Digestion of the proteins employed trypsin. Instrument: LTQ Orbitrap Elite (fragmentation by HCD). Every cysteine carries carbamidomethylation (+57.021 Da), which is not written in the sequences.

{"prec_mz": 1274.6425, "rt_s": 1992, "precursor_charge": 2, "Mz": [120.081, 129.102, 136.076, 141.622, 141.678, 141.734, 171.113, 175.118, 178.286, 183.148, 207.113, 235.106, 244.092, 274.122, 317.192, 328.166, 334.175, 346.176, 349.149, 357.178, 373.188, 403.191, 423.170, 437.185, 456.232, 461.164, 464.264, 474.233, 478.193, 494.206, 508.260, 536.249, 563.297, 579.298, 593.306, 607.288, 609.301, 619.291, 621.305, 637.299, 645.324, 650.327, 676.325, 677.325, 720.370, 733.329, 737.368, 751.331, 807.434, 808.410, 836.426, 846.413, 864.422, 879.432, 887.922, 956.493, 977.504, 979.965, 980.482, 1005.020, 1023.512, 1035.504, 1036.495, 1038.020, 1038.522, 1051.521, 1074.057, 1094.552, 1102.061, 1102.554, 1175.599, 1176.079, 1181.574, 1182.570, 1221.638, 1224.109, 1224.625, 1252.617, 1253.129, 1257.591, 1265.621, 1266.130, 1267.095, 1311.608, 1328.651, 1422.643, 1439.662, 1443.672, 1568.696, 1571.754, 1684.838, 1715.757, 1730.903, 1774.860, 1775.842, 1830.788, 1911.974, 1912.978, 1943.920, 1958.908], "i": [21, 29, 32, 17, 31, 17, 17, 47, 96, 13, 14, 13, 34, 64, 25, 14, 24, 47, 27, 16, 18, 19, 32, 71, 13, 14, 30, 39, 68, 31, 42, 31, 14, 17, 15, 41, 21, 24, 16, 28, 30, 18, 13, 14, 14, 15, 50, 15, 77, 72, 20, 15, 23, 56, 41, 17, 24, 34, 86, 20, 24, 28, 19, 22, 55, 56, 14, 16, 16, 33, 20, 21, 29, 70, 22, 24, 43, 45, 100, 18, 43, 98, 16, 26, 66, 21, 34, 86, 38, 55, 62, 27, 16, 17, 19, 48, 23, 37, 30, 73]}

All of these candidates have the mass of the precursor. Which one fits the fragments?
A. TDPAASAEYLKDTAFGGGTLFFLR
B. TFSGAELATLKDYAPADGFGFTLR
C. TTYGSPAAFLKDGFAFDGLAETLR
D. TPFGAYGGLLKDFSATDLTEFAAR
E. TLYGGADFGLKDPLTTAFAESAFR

Answer: D, TPFGAYGGLLKDFSATDLTEFAAR. Ion matches (b and y): 2 for A, 2 for B, 4 for C, 25 for D and 3 for E.

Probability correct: 0.99
What each peak is: 175.118 y1 +R, 317.192 y3 +AA, 464.264 y4 +F, 593.306 y5 +E, 807.434 y7 +LT, 1023.512 y9 +TD, 1094.552 y10 +A, 1181.574 y11 +S, 1328.651 y12 +F, 1443.672 y13 +D, 1571.754 y14 +K, 1684.838 y15 +L, 1911.974 y18 +GGL, 956.493 y18^2, 1038.020 y19^2 +Y, 1102.061 y21^2 +GA, 1175.599 y22^2 +F, 1224.109 y23^2 +P, 346.176 b3 +TPF, 403.191 b4 +G, 474.233 b5 +A, 637.299 b6 +Y, 751.331 b8 +GG, 864.422 b9 +L, 977.504 b10 +L, 677.325 y6-NH3, 1311.608 y12-NH3, 328.166 b3-H2O, 456.232 b5-H2O, 619.291 b6-H2O, 733.329 b8-H2O, 846.413 b9-H2O, 171.113 a2, 609.301 a6, 836.426 a9, 1265.621 precursor-H2O^2, 1266.130 precursor-NH3^2, 349.149 int(GAYG), 373.188 int(PFGA), 120.081 imm(F), 136.076 imm(Y), 1102.554 y21^2 iso1, 1912.978 y18 iso1
Further peaks fit a co-eluting peptide: LCYVALDFEQEMATAASSSSLEK/2 at m/z 1275.59, with 274.122 b2, 437.185 b3, 536.249 b4, 607.288 b5, 720.370 b6, 737.368 y7, 980.482 y10, 1051.521 y11, 1182.570 y12, 1439.662 y14, 1568.696 y15